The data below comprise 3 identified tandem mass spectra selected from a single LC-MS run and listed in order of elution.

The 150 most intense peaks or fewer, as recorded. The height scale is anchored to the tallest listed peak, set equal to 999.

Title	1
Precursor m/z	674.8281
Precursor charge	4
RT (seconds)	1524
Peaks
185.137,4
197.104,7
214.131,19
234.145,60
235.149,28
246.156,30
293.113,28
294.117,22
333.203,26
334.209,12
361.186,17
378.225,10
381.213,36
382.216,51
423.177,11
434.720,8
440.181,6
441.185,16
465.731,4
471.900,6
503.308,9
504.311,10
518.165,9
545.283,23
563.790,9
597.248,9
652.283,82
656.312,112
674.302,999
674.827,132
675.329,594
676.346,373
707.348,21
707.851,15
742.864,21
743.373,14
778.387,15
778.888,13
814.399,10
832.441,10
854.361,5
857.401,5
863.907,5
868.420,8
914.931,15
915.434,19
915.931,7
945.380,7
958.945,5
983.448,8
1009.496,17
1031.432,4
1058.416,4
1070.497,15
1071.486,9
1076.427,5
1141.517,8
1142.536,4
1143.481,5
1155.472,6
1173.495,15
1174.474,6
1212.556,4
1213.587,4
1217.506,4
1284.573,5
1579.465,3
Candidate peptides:
1. RMRPSSNTPVSEAAAASDSKGTSSSSK 90%
Molecular formula: C106H182N36O44S | Intensity explained: 13% | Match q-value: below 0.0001
Assignments: 234.145 is y2, 434.720 is y9^2, 465.731 is b8^2, 471.900 is b13^3, 563.790 is b10^2, 674.827 is parent^4, 707.348 is b13^2, 707.851 is b13^2 iso1, 742.864 is b14^2, 778.387 is b15^2, 778.888 is b15^2 iso1, 857.401 is b17^2, 868.420 is y9, 914.931 is b18^2, 915.434 is b18^2 iso1, 915.931 is b18^2 iso2, 983.448 is y10, 1009.496 is b9-H2O, 1070.497 is y11, 1141.517 is y12, 1212.556 is y13, 1213.587 is b11

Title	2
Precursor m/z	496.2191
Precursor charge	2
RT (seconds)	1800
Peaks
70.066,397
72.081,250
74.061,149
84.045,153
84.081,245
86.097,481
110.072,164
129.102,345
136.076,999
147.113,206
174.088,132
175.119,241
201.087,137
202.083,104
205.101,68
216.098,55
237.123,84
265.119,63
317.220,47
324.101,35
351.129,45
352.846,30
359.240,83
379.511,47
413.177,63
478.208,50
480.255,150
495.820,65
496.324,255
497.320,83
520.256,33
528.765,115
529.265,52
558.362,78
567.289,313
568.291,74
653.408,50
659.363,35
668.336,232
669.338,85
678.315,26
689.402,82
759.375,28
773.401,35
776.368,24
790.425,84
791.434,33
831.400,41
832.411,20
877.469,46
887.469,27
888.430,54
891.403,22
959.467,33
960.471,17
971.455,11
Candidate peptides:
1. GCYTSGTFR 98%
Molecular formula: C42H62N12O14S | Intensity explained: 34% | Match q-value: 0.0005
Assignments: 74.061 is T immonium, 136.076 is Y immonium, 175.119 is y1, 324.101 is b3, 480.255 is y4, 567.289 is y5, 568.291 is y5 iso1, 668.336 is y6, 669.338 is y6 iso1, 831.400 is y7
Likely interfering peptide: QSTNPADNYHLAR, charge 3, m/z 496.24; its peaks: 216.098 is b2, 359.240 is y3, 659.363 is y5, 773.401 is y6, 888.430 is y7, 959.467 is y8

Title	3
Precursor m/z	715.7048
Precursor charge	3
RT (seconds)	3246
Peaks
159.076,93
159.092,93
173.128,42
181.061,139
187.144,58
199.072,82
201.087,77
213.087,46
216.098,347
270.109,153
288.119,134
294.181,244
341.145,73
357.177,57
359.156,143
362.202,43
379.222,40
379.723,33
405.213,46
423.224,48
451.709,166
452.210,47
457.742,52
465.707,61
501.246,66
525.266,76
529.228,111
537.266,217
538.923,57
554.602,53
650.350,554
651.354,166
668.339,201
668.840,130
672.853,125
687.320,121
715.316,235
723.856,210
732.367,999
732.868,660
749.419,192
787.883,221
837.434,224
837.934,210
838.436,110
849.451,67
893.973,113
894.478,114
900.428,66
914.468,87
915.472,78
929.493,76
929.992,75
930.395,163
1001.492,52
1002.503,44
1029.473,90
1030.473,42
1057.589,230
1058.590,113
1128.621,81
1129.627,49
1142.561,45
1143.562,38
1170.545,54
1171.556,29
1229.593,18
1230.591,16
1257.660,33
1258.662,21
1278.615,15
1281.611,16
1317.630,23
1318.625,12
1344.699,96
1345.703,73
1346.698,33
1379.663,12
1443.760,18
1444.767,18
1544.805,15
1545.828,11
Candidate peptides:
1. GTEAIETVSEAPLKVEEAGSK 99%
Molecular formula: C91H153N23O36 | Intensity explained: 30% | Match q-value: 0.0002
Assignments: 159.076 is b2, 216.098 is internal AGS, 270.109 is b3-H2O, 288.119 is b3, 341.145 is b4-H2O, 359.156 is b4, 362.202 is y4, 672.853 is y13^2, 837.434 is y16^2, 837.934 is y16^2 iso1, 838.436 is y16^2 iso2, 893.973 is y17^2, 894.478 is y17^2 iso1, 929.493 is y18^2, 929.992 is y18^2 iso1, 1057.589 is y10, 1058.590 is y10 iso1, 1128.621 is y11, 1129.627 is y11 iso1, 1257.660 is y12, 1258.662 is y12 iso1, 1344.699 is y13, 1345.703 is y13 iso1, 1346.698 is y13 iso2, 1443.760 is y14, 1444.767 is y14 iso1, 1544.805 is y15

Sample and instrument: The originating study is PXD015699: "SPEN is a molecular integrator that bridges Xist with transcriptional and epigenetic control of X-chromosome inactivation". Biological source: Mus musculus. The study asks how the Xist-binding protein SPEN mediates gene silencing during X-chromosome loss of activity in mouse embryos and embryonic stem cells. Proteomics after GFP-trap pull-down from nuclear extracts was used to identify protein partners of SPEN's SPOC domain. Recorded for this sample: material: nuclear extract; extract: GFP-trap immunoprecipitate. The digestion used trypsin. Acquisition details: instrument Q Exactive HF-X, fragmentation HCD.